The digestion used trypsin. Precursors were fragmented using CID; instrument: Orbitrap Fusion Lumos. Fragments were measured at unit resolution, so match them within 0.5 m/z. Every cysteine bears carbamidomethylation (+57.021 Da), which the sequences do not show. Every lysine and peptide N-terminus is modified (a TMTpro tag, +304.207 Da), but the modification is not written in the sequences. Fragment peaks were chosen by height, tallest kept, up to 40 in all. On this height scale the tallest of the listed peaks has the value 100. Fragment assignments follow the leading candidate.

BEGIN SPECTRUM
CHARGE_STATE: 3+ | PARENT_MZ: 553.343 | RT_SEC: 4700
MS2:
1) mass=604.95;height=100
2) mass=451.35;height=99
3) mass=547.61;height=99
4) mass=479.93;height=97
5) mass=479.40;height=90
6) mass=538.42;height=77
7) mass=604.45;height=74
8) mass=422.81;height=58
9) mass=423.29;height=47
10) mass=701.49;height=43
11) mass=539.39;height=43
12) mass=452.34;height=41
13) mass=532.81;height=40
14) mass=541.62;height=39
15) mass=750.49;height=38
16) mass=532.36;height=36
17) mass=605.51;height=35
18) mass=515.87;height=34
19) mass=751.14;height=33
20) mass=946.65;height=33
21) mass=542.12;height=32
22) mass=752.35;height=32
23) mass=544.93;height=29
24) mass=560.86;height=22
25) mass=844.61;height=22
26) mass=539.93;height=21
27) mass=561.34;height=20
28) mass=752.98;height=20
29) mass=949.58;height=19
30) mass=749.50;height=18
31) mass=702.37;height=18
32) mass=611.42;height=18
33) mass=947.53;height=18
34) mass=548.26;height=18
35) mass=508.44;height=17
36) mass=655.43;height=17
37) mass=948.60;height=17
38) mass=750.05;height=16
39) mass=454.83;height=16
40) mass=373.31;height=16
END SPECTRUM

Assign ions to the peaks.
373.31 = b4++ | 422.81 = b5++ | 451.35 = y1 | 452.34 = y1 M+1 | 479.40 = b6++ | 538.42 = y2 | 547.61 = p-H2O+++ | 560.86 = b7++ | 604.45 = a3 or b8++ | 611.42 = y8-H2O++ | 701.49 = y3 | 702.37 = y3 M+1 | 844.61 = b5

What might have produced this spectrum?
NNVLVLYSK [0.99]

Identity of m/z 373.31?
m/z: 373.31 | Ion: b4++ | Description: the first 4 residues (NNVL), charge 2+

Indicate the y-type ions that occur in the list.
y1, y2 and y3.

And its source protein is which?
Protein disulfide-isomerase A5 (PDIA5, Q14554), residues 47 to 55.